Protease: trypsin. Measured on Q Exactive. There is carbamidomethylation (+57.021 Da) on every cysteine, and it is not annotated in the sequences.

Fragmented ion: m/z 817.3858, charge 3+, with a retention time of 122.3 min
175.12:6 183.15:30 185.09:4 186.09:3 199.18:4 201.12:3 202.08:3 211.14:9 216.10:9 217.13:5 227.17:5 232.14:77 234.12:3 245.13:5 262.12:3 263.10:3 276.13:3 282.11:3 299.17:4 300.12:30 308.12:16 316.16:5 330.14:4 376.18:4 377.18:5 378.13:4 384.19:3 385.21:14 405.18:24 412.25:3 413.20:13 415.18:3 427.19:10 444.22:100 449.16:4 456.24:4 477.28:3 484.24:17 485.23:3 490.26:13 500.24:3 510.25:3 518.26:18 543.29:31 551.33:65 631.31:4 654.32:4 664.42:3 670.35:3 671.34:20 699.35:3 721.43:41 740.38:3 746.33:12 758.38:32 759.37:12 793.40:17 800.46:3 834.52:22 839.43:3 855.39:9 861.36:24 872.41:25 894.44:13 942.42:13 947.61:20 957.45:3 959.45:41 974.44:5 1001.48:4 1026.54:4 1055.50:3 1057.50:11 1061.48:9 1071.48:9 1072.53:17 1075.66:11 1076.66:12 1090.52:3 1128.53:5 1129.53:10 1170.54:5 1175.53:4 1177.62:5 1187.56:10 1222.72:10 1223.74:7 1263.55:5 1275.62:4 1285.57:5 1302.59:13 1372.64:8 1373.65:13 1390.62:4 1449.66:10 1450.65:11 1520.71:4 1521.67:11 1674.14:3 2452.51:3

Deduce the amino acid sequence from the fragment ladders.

Neutral mass 2449.136 Da (precursor m/z 817.3858, 3+).

Stepping through the y ions from the C-terminus, beginning from water plus a proton (19.018):
y1 175.12: +156.10 = R
y2 232.14: +57.02 = G
y4 444.22: +212.08 = a mass that would fit D + P
y5 543.29: +99.07 = V
y6 671.34: +128.05 = Q
y7 758.38: +87.04 = S
y8 872.41: +114.03 = N
y9 959.45: +87.04 = S
y10 1072.53: +113.08 = L/I
y11 1187.56: +115.03 = D
y12 1302.59: +115.03 = D
y13 1449.66: +147.07 = F
y14 1520.71: +71.05 = A
Going from the last y ion to the whole peptide (MH+): 929.43 = residues not identified by this step

From a start of one proton (1.007), the b ions read from the N-terminal end:
b(n) 308.12: +307.11 = a mass that would fit C(+57.02) + F
b(n) 405.18: +97.06 = P
b(n) 518.26: +113.08 = L/I

The complement of y 1520.71 lies 412.18 from b 518.26: residues not identified by this step

Together the steps give [307.11]PL[412.18]AFDDLSNSQV[212.08]GR, with each open stretch written as its mass. Leu and Ile weigh the same, so both are written L.

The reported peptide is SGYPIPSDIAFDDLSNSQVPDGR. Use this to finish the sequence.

Gap 307.11 -> SGY (307.117)
Gap 412.18 -> PSDI (412.196)
Gap 212.08 -> PD (212.080)
Total: 2449.140 Da calculated, 2449.136 Da from the precursor.

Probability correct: 99%
Peak identities:
  444.22 y4
  232.14 y2
  959.45 y9
  758.38 y7
  543.29 y5
  300.12 int PSD
  183.15 int PI-CO
  872.41 y8
  405.18 b4
  671.34 y6
  518.26 b5
  484.24 int PSDIA
  1072.53 y10
  308.12 b3
  1302.59 y12
  942.42 y9-NH3
  490.26 a5
  413.20 int IPSD
  1450.65 y13 iso1
  1449.66 y13
  1187.56 y11
  427.19 y4-NH3
  216.10 int SQ
  211.14 int PI
  855.39 y8-NH3
  175.12 y1
  377.18 a4
  1285.57 y12-NH3
  1170.54 y11-NH3
  654.32 y6-NH3
  378.13 int FDD
  185.09 int PS
  330.14 y3-NH3
  1520.71 y14
  449.16 int AFDD
  631.31 int PSDIAF
  282.11 int PSD-H2O
  202.08 int SN
  263.10 int FD
  201.12 int LS